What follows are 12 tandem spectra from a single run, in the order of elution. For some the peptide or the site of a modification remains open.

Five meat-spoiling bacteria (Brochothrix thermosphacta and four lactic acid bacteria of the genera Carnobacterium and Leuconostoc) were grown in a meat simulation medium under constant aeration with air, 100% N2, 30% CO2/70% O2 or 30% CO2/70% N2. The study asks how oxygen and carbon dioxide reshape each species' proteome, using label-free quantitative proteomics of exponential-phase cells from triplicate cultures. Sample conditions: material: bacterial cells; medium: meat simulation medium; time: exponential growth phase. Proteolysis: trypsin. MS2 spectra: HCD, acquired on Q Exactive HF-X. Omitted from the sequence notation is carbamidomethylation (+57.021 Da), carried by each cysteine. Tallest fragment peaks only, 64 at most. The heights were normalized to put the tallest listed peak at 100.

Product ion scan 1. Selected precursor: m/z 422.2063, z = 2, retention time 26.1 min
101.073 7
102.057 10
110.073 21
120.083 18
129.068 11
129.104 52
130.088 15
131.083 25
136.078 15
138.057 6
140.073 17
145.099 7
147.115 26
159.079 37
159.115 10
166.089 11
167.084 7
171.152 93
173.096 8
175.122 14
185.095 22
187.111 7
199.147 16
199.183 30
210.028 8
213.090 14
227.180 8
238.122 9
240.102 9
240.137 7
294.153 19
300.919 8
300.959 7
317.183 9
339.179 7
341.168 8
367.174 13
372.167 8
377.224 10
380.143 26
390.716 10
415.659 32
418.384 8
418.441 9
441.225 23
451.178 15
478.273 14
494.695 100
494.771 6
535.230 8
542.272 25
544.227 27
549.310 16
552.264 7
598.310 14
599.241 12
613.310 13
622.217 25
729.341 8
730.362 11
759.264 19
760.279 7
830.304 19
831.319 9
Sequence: ETATFM(+15.99)K (probable, 90%)
Fragment matches: a1 (102.057); Imm-F (120.083); y1-H2O (129.104); y1-NH3 (130.088); y1 (147.115); b2-H2O (213.090); y2 (294.153); y3-CH4SO (377.224); y3 (441.225); y4-CH4SO (478.273); y4 (542.272); y5-CH4SO (549.310); y5 (613.310)

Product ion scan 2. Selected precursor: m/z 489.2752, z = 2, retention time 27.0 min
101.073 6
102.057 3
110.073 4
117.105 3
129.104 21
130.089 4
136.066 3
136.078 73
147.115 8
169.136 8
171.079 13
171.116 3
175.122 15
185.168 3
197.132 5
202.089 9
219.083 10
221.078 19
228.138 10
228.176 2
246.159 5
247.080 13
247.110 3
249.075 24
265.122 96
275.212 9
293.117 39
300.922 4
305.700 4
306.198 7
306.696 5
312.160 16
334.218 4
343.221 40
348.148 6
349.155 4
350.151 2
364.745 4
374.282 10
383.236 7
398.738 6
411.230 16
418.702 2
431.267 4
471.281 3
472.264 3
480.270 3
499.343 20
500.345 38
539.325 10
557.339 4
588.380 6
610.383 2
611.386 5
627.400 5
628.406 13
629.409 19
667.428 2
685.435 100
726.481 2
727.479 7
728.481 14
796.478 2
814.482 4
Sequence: YEPVDVKK (probable, 90%)
Fragment matches: Imm-E (102.057); y1-H2O (129.104); y1-NH3 (130.089); Imm-Y (136.078); y1 (147.115); internal PV-CO (169.136); internal PV (197.132); internal VK (228.176); a2 (265.122); y2 (275.212); b2 (293.117); internal PVD (312.160); y6-H2O^2 (334.218); y6^2 (343.221); y3 (374.282); y7-H2O^2 (398.738); internal PVDV (411.230); prec-H2O^2 (480.270); internal PVDVK (539.325); y5 (588.380); y6-H2O (667.428); y6 (685.435); y7 (814.482)

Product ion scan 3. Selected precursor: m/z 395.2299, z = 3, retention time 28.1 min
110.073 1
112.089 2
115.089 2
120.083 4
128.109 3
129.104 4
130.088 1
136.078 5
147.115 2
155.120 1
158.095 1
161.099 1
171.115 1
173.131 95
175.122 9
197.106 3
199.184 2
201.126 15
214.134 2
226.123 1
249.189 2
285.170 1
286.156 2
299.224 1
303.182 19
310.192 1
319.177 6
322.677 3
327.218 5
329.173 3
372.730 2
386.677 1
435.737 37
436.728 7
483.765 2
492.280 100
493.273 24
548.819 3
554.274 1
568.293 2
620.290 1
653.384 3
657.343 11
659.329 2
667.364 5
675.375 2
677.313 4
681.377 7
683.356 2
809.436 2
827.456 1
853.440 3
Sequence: SKSHYLHLAK (uncertain, 60%)
Fragment matches: Imm-H (110.073); y1-H2O (129.104); y1-NH3 (130.088); Imm-Y (136.078); y1 (147.115); y2-NH3 (201.126); y6^2 (372.730); b8^2 (483.765); y9^2 (548.819); b7 (853.440)

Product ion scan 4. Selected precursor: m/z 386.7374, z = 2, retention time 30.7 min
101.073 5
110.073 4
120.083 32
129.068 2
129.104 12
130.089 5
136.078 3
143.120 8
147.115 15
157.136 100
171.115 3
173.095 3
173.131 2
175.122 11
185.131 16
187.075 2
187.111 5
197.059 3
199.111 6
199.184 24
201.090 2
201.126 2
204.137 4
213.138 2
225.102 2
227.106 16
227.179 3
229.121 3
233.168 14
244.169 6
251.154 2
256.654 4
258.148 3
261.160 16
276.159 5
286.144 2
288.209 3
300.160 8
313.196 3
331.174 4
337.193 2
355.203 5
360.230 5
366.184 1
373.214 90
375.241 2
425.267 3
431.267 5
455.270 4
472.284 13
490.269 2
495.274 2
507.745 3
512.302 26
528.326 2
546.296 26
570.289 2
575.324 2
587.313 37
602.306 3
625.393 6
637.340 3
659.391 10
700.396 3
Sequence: IIDAVGGK (probable, 95%)
Fragment matches: y1-H2O (129.104); y1-NH3 (130.089); y1 (147.115); y2-NH3 (187.111); a2 (199.184); y2 (204.137); b2 (227.179); y3 (261.160); internal DAV (286.144); y4 (360.230); y5 (431.267); y6 (546.296)
Probably mixed in: AIDVPEK/2 at m/z 386.22, with b2 (185.131); y2 (276.159); b3 (300.160); y3 (373.214); y4 (472.284); y5 (587.313); y6 (700.396)

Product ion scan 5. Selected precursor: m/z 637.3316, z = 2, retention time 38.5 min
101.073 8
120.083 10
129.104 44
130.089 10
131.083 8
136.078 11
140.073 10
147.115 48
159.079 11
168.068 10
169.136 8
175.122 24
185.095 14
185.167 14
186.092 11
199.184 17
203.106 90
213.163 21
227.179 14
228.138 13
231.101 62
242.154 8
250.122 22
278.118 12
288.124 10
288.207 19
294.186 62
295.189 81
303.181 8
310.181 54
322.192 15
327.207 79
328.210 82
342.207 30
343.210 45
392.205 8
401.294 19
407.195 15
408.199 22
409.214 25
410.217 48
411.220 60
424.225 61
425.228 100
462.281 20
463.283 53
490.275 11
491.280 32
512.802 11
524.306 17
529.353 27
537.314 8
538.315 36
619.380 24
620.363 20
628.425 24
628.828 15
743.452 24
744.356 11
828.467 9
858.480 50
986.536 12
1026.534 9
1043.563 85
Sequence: no reliable match

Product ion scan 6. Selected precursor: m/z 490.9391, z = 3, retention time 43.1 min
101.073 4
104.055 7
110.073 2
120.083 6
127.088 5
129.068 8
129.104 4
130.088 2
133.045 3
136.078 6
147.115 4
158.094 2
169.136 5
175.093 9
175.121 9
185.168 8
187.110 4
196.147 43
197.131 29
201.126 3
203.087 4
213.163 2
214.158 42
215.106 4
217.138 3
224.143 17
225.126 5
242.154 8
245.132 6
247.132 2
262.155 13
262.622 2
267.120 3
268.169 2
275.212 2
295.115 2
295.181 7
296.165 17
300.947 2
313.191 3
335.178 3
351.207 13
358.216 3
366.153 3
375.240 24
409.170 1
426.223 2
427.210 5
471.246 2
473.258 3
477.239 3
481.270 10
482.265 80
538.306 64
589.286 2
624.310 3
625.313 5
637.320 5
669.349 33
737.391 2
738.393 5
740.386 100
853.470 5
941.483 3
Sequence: not identified

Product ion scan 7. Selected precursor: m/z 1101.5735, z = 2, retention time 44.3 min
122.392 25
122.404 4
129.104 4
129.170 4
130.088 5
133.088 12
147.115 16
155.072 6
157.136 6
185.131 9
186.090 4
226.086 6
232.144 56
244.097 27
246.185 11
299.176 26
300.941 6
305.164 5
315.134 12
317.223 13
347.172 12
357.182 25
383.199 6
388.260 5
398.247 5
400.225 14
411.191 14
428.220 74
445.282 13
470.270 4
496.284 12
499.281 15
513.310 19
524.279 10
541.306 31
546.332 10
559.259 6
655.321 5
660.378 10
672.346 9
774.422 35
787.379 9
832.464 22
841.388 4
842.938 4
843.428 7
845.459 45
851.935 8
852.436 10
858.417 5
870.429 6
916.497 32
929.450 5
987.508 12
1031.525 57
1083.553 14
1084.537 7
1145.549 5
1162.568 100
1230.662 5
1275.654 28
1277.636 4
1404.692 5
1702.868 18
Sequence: no confident match

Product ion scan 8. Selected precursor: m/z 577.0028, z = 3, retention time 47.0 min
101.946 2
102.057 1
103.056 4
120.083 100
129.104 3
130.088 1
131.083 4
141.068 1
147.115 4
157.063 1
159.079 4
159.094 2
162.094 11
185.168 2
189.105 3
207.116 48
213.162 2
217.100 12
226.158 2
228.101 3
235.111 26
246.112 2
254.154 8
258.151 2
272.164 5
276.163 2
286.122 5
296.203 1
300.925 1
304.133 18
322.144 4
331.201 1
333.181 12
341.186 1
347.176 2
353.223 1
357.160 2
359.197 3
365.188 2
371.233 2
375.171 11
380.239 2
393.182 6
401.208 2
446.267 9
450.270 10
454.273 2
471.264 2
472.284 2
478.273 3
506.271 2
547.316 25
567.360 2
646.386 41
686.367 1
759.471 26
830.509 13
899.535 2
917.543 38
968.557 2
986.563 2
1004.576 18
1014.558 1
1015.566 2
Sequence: no peptide assigned

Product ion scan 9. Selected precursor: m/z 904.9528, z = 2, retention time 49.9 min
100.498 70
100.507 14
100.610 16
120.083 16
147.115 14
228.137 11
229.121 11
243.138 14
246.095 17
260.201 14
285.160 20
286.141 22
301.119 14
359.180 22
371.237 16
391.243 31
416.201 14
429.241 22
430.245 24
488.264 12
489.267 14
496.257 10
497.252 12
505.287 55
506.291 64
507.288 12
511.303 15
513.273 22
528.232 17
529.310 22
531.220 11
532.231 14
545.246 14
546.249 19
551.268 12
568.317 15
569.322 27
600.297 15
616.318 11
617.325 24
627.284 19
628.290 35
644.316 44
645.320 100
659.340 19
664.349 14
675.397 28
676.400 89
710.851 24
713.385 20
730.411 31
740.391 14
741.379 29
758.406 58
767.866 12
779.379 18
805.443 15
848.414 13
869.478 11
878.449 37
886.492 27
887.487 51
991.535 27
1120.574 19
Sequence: unidentified

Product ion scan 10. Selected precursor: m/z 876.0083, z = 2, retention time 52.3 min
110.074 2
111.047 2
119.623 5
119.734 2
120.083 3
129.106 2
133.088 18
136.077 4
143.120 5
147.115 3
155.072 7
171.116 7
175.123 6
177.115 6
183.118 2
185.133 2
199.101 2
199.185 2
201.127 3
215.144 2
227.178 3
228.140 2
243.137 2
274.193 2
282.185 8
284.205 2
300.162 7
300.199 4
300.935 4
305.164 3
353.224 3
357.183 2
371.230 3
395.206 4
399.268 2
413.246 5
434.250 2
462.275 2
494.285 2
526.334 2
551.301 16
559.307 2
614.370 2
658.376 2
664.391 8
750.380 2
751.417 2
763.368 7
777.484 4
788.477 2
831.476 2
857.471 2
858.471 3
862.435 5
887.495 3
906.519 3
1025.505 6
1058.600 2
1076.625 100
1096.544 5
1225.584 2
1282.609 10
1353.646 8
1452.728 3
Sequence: no peptide assigned

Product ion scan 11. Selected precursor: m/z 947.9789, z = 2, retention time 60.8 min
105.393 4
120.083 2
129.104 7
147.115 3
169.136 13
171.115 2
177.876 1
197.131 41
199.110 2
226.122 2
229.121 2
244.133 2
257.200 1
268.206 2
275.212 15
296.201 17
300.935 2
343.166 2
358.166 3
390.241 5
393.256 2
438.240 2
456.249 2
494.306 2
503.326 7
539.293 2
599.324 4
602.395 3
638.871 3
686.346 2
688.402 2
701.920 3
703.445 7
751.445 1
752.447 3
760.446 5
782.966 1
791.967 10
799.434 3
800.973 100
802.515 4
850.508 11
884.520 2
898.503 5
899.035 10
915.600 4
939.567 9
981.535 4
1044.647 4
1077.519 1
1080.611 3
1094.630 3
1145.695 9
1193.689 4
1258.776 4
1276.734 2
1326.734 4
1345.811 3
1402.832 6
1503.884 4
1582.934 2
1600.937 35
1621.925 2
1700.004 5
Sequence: unassigned

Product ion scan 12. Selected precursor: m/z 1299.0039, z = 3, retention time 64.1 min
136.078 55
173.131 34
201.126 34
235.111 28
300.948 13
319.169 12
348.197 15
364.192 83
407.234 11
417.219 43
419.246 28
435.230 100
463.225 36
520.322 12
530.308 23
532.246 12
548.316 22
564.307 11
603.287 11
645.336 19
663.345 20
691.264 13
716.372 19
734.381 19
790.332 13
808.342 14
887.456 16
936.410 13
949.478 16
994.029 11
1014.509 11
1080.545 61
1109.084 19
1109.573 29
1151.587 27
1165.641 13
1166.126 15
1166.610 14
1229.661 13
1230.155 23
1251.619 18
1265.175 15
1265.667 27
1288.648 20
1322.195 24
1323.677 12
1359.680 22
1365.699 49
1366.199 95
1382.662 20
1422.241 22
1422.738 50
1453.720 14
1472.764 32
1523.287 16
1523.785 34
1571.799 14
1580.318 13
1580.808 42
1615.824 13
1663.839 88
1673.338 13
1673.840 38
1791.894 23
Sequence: no confident match